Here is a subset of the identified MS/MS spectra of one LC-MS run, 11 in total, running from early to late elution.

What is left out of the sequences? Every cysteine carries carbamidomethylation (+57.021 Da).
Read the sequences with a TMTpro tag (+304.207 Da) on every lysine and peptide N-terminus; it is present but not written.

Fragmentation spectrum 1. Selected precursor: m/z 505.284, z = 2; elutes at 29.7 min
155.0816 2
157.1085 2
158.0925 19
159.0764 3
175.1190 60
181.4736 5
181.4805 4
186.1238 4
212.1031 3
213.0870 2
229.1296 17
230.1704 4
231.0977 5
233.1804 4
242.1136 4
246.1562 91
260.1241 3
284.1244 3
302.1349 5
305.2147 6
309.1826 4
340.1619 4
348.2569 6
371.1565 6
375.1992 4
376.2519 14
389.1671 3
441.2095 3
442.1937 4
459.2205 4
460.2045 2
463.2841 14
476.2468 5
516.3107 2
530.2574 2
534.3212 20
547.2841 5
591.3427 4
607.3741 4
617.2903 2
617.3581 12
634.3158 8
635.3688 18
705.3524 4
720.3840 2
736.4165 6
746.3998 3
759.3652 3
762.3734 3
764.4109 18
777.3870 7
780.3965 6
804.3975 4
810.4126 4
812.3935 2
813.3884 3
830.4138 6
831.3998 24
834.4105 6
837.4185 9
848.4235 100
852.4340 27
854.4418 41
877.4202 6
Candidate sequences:
1. ASATEAR [99%]
Labelled peaks:
175.1190: y1
246.1562: y2
375.1992: y3
476.2468: y4
547.2841: y5
634.3158: y6
376.2519: b1
463.2841: b2
534.3212: b3
635.3688: b4
764.4109: b5
157.1085: y1-H2O
158.0925: y1-NH3
229.1296: y2-NH3
459.2205: y4-NH3
530.2574: y5-NH3
617.2903: y6-NH3
516.3107: b3-H2O
617.3581: b4-H2O
746.3998: b5-H2O
348.2569: a1
607.3741: a4
736.4165: a5
159.0764: internal SA
213.0870: internal TE-H2O
231.0977: internal TE
242.1136: internal SAT-H2O
260.1241: internal SAT
284.1244: internal ATE-H2O
302.1349: internal ATE
389.1671: internal SATE
305.2147: cleaved tag

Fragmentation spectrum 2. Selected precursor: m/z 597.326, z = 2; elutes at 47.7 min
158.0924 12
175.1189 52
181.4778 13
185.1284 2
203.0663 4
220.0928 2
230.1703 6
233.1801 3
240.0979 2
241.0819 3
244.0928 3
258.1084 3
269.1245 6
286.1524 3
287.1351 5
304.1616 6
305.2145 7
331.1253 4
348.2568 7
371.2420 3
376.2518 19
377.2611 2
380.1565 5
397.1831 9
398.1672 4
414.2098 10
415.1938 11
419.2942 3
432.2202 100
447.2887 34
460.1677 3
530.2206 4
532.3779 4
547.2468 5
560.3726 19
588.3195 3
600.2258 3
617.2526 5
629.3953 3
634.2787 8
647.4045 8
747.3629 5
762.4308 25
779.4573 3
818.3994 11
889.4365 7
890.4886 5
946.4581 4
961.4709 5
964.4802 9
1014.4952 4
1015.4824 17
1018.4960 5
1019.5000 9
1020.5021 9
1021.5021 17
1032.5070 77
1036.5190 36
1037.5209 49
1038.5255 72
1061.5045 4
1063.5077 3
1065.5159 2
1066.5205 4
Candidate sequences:
1. AAISDQER [99%]
Labelled peaks:
175.1189: y1
304.1616: y2
432.2202: y3
547.2468: y4
634.2787: y5
747.3629: y6
818.3994: y7
376.2518: b1
447.2887: b2
560.3726: b3
647.4045: b4
762.4308: b5
890.4886: b6
158.0924: y1-NH3
286.1524: y2-H2O
287.1351: y2-NH3
414.2098: y3-H2O
415.1938: y3-NH3
530.2206: y4-NH3
617.2526: y5-NH3
629.3953: b4-H2O
348.2568: a1
419.2942: a2
532.3779: a3
588.3195: prec-H2O²⁺
185.1284: internal AI
203.0663: internal SD
240.0979: internal QE-H2O
244.0928: internal DQ
258.1084: internal QE
331.1253: internal SDQ
460.1677: internal SDQE
305.2145: cleaved tag

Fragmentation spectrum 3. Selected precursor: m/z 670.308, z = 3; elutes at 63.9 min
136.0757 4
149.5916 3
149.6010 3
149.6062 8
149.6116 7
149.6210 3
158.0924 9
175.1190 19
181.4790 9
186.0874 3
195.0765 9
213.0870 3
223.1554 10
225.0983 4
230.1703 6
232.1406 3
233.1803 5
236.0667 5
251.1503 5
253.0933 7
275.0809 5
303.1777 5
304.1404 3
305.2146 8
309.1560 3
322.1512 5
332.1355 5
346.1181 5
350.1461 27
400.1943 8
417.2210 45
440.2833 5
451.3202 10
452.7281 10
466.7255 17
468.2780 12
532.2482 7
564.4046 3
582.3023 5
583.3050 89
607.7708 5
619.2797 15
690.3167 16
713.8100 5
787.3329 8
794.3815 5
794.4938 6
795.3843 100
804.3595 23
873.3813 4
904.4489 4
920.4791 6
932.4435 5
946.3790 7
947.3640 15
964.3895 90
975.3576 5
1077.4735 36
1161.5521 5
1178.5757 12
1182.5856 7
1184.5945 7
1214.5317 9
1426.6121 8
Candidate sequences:
1. YDPDHICNASDNAGR [99%]
Labelled peaks:
175.1190: y1
232.1406: y2
303.1777: y3
417.2210: y4
532.2482: y5
619.2797: y6
690.3167: y7
804.3595: y8
964.3895: y9
1077.4735: y10
1214.5317: y11
607.7708: y11²⁺
1426.6121: y13
713.8100: y13²⁺
468.2780: b1
583.3050: b2
795.3843: b4
932.4435: b5
466.7255: b5²⁺
158.0924: y1-NH3
400.1943: y4-NH3
787.3329: y8-NH3
946.3790: y9-H2O
947.3640: y9-NH3
440.2833: a1
904.4489: a5
186.0874: internal NA
213.0870: internal DP
223.1554: internal HI-CO
225.0983: internal DH-CO
251.1503: internal HI
253.0933: internal DH
275.0809: internal CN
346.1181: internal CNA
350.1461: internal PDH
136.0757: imm(Y)
305.2146: cleaved tag

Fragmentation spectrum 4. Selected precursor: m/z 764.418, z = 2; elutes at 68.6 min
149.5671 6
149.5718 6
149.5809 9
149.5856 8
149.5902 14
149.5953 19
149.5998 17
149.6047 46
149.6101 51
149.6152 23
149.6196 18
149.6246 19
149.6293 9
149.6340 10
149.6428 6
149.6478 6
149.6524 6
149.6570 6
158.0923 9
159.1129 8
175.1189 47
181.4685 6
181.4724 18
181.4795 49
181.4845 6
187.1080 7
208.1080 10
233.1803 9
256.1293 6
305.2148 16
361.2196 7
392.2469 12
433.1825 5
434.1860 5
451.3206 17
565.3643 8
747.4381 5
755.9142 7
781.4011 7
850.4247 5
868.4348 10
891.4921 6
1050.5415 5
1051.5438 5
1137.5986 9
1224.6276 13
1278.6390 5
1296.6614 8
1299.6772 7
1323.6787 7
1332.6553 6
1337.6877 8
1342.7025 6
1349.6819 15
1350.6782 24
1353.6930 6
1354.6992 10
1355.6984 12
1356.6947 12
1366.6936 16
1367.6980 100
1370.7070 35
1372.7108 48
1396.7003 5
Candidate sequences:
1. SGSTGSSLSVSVR [90%]
Labelled peaks:
175.1189: y1
361.2196: y3
747.4381: y7
891.4921: y9
392.2469: b1
781.4011: b6
868.4348: b7
158.0923: y1-NH3
850.4247: b7-H2O
1050.5415: b9-H2O
305.2148: cleaved tag
1051.5438: b9-H2O+i

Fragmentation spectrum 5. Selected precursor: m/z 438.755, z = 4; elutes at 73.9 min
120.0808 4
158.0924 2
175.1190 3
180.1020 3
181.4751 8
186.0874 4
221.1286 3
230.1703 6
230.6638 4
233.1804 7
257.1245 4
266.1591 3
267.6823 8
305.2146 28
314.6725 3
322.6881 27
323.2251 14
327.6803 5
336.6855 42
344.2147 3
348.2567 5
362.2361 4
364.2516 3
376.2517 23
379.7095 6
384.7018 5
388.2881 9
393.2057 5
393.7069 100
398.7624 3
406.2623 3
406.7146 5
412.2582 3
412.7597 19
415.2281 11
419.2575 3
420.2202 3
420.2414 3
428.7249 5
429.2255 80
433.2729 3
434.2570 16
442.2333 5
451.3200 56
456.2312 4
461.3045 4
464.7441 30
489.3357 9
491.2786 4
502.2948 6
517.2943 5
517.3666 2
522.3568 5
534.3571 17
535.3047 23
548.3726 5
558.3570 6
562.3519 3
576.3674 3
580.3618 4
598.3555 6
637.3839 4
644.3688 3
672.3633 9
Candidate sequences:
1. ETHNAAIIM[Oxidation]K [99%]
Labelled peaks:
451.3200: y1
598.3555: y2
434.2570: b1
535.3047: b2
672.3633: b3
336.6855: b3²⁺
393.7069: b4²⁺
429.2255: b5²⁺
464.7441: b6²⁺
534.3571: y2-CH4SO
517.2943: b2-H2O
327.6803: b3-H2O²⁺
384.7018: b4-H2O²⁺
420.2202: b5-H2O²⁺
456.2312: b6-NH3²⁺
406.2623: a1
644.3688: a3
158.0924: internal NA-CO
186.0874: internal NA
257.1245: internal NAA
305.2146: cleaved tag

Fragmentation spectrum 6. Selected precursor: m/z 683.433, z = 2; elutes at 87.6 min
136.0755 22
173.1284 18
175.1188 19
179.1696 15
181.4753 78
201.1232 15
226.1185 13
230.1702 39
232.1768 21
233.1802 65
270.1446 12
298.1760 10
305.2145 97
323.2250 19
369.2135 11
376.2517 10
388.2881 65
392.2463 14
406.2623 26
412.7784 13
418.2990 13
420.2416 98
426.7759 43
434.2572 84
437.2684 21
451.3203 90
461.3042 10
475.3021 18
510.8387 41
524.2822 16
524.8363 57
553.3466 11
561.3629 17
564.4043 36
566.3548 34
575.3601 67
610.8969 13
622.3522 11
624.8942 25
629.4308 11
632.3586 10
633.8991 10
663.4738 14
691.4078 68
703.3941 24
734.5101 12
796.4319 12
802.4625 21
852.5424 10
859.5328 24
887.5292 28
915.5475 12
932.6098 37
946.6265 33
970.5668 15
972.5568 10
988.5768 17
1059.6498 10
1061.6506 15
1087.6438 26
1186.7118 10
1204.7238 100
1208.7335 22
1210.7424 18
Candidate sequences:
1. EPTAVLK [98%]
Labelled peaks:
451.3203: y1
564.4043: y2
663.4738: y3
734.5101: y4
932.6098: y6
434.2572: b1
632.3586: b3
703.3941: b4
802.4625: b5
915.5475: b6
406.2623: a1
305.2145: cleaved tag

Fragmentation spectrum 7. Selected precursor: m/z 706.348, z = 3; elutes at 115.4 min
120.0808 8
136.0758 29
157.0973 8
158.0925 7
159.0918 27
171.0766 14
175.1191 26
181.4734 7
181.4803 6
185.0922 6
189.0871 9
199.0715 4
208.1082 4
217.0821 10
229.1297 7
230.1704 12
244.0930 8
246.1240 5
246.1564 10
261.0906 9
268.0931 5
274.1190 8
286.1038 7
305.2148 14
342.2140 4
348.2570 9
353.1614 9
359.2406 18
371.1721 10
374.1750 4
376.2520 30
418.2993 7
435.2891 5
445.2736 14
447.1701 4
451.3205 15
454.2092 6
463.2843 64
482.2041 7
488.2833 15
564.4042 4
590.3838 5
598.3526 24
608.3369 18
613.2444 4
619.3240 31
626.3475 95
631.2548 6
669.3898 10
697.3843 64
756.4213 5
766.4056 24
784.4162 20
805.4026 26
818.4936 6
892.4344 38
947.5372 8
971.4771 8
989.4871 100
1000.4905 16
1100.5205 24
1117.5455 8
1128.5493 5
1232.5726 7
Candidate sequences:
1. ASYASTDQPSWMELAR [99%]
Labelled peaks:
175.1191: y1
246.1564: y2
359.2406: y3
488.2833: y4
619.3240: y5
805.4026: y6
892.4344: y7
989.4871: y8
1117.5455: y9
1232.5726: y10
376.2520: b1
463.2843: b2
626.3475: b3
697.3843: b4
784.4162: b5
1000.4905: b7
1128.5493: b8
158.0925: y1-NH3
229.1297: y2-NH3
342.2140: y3-NH3
971.4771: y8-H2O
1100.5205: y9-NH3
445.2736: b2-H2O
608.3369: b3-H2O
766.4056: b5-H2O
348.2570: a1
435.2891: a2
598.3526: a3
669.3898: a4
756.4213: a5
157.0973: internal PS-CO
171.0766: internal ST-H2O
185.0922: internal PS
189.0871: internal ST
199.0715: internal TD-H2O
217.0821: internal TD
244.0930: internal DQ
246.1240: internal SW-CO
261.0906: internal ME
274.1190: internal SW
353.1614: internal PSW-H2O
371.1721: internal PSW
374.1750: internal MEL
447.1701: internal WME
631.2548: internal PSWME
136.0758: imm(Y)
159.0918: imm(W)
305.2148: cleaved tag

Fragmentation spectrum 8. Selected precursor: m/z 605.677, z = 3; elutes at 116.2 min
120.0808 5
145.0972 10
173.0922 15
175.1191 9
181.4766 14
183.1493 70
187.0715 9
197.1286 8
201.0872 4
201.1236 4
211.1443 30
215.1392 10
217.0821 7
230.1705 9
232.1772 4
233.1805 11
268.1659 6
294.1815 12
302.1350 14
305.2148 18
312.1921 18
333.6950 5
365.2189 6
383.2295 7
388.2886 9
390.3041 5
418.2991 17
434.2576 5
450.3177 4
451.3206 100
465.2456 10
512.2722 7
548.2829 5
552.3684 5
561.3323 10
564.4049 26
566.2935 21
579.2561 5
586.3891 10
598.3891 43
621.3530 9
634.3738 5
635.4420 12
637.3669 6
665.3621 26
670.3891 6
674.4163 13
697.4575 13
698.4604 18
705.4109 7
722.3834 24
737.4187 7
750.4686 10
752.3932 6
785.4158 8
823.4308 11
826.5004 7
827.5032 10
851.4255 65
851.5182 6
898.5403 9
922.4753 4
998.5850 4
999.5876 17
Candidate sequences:
1. CTVGEITDALK [99%]
Labelled peaks:
451.3206: y1
564.4049: y2
635.4420: y3
750.4686: y4
851.5182: y5
465.2456: b1
566.2935: b2
665.3621: b3
722.3834: b4
851.4255: b5
548.2829: b2-H2O
637.3669: a3
823.4308: a5
305.2148: cleaved tag

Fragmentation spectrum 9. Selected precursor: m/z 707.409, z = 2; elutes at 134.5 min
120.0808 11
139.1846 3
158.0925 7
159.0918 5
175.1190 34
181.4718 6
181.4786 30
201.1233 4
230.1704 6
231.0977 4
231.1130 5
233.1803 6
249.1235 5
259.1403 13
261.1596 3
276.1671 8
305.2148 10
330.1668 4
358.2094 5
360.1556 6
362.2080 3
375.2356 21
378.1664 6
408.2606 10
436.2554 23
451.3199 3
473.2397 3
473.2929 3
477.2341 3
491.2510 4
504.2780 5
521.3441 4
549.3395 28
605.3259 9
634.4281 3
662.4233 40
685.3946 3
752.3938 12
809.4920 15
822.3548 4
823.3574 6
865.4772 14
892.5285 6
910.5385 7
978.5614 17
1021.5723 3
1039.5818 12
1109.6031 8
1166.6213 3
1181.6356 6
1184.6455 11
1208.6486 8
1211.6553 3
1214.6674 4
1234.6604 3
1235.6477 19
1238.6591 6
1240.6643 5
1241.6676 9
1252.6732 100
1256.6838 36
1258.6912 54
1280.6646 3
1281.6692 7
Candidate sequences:
1. MLLFTEVTR [99%]
Labelled peaks:
175.1190: y1
276.1671: y2
375.2356: y3
504.2780: y4
605.3259: y5
752.3938: y6
865.4772: y7
978.5614: y8
436.2554: b1
549.3395: b2
662.4233: b3
809.4920: b4
910.5385: b5
1039.5818: b6
158.0925: y1-NH3
259.1403: y2-NH3
358.2094: y3-NH3
892.5285: b5-H2O
1021.5723: b6-H2O
408.2606: a1
521.3441: a2
634.4281: a3
201.1233: internal VT
231.0977: internal TE
231.1130: internal FT-H2O
249.1235: internal FT
261.1596: internal LF
330.1668: internal TEV
360.1556: internal FTE-H2O
362.2080: internal LFT
378.1664: internal FTE
477.2341: internal FTEV
491.2510: internal LFTE
120.0808: imm(F)
305.2148: cleaved tag

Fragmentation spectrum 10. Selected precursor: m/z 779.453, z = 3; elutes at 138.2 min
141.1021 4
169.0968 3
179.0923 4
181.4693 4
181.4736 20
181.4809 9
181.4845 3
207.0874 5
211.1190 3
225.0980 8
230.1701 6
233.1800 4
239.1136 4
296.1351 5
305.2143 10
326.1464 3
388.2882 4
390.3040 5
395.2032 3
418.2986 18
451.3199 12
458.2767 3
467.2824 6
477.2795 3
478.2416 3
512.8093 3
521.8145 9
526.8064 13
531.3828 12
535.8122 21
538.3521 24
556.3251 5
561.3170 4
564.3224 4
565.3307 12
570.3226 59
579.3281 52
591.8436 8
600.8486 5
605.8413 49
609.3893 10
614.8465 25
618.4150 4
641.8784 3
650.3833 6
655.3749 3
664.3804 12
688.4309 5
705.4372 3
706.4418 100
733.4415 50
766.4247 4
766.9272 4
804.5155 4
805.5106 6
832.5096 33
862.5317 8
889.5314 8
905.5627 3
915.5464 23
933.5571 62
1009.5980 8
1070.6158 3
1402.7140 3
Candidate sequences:
1. ILSDVTHSAVFGVPASK [99%]
Labelled peaks:
451.3199: y1
538.3521: y2
609.3893: y3
706.4418: y4
805.5106: y5
862.5317: y6
1009.5980: y7
418.2986: b1
531.3828: b2
618.4150: b3
733.4415: b4
832.5096: b5
933.5571: b6
1070.6158: b7
535.8122: b7²⁺
579.3281: b8²⁺
614.8465: b9²⁺
664.3804: b10²⁺
766.4247: b12²⁺
688.4309: y4-H2O
915.5464: b6-H2O
526.8064: b7-H2O²⁺
570.3226: b8-H2O²⁺
605.8413: b9-H2O²⁺
655.3749: b10-H2O²⁺
390.3040: a1
804.5155: a5
905.5627: a6
141.1021: internal PA-CO
169.0968: internal PA
207.0874: internal HS-H2O
211.1190: internal TH-CO
225.0980: internal HS
239.1136: internal TH
296.1351: internal HSA
326.1464: internal THS
395.2032: internal HSAV
305.2143: cleaved tag
766.9272: b12²⁺+i

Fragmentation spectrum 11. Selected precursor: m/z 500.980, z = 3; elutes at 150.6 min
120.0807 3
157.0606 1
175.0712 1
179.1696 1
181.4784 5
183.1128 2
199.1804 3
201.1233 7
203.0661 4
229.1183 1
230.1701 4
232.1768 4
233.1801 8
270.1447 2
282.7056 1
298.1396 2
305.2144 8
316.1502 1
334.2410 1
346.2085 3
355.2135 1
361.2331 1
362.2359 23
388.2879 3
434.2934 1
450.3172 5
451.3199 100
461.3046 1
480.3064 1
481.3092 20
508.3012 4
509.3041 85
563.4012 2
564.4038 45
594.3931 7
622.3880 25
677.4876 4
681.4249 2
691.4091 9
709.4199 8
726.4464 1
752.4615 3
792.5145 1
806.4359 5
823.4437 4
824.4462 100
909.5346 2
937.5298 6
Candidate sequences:
1. GFLSDLLK [99%]
Labelled peaks:
451.3199: y1
564.4038: y2
282.7056: y2²⁺
677.4876: y3
792.5145: y4
362.2359: b1
509.3041: b2
622.3880: b3
709.4199: b4
824.4462: b5
937.5298: b6
434.2934: y1-NH3
691.4091: b4-H2O
806.4359: b5-H2O
334.2410: a1
481.3092: a2
594.3931: a3
681.4249: a4
909.5346: a6
175.0712: internal SD-CO
183.1128: internal LS-H2O
201.1233: internal LS
203.0661: internal SD
229.1183: internal DL
298.1396: internal LSD-H2O
316.1502: internal LSD
120.0807: imm(F)
305.2144: cleaved tag

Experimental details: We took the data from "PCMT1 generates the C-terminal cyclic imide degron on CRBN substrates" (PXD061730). The study covers Homo sapiens and Mus musculus. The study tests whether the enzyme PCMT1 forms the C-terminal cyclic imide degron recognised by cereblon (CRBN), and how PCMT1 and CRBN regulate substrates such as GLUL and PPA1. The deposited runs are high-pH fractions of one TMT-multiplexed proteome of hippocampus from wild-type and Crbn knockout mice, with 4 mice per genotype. Sample details: run type: fraction series; material: hippocampus; tmt channels: wild type and Crbn knockout mice (4 each); fraction: 7. Peptides were generated by digestion with trypsin. Fragmentation by HCD; spectra measured on Orbitrap Eclipse.